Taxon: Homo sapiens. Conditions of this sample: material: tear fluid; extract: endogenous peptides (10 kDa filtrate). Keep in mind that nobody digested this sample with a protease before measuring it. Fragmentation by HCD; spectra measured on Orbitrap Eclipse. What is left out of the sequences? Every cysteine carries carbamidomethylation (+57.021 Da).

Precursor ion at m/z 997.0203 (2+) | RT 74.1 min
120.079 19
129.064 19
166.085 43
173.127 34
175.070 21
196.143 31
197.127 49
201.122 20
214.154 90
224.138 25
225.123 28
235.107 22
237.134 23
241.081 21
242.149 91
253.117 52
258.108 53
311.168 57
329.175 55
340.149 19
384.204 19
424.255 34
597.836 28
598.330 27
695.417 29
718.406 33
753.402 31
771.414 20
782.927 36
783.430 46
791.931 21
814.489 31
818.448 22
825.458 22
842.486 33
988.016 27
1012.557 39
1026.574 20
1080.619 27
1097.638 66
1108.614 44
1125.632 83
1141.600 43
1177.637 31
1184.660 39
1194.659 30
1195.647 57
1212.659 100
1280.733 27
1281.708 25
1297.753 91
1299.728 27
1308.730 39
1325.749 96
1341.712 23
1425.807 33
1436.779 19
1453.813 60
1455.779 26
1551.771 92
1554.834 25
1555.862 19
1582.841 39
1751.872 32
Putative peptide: QLSLPRFPSVSLQEASSF
Chance of being right: 0.99
PTMs: none
Monoisotopic mass: 1992.0316 Da
Error: -2.8 ppm
Intensity explained: 75%
Bond coverage: 13 of 17
Protein match: Proline-rich protein 4 (PRR4, Q16378)
Protein's organism: Homo sapiens
Measured neutral mass: 1992.026 Da
Peak identities:
- y1+, 166.085
- y2+, 253.117
- y3+, 340.149
- y14+, 1551.771
- y16+, 1751.872
- b2+, 242.149
- b6+, 695.417
- b7+, 842.486
- b9+, 1026.574
- b10+, 1125.632
- b11+, 1212.659
- b12+, 1325.749
- b13+, 1453.813
- b14+, 1582.841
- b14++, 791.931
- y2-H2O+, 235.107
- b2-H2O+, 224.138
- b2-NH3+, 225.123
- b3-H2O+, 311.168
- b4-H2O+, 424.255
- b7-NH3+, 825.458
- b10-NH3+, 1108.614
- b11-H2O+, 1194.659
- b11-NH3+, 1195.647
- b11-H2O++, 597.836
- b11-NH3++, 598.330
- b12-NH3+, 1308.730
- b13-NH3+, 1436.779
- b13-H2O++, 718.406
- b14-H2O++, 782.927
- b15-H2O++, 818.448
- a2+, 214.154
- a7+, 814.489
- a10+, 1097.638
- a12+, 1297.753
- a13+, 1425.807
- precursor-H2O++, 988.016
- internal-LS-CO, 173.127
- internal-SS, 175.070
- internal-LS, 201.122
- internal-QE, 258.108
- immonium F, 120.079
- b14-H2O++ 13C, 783.430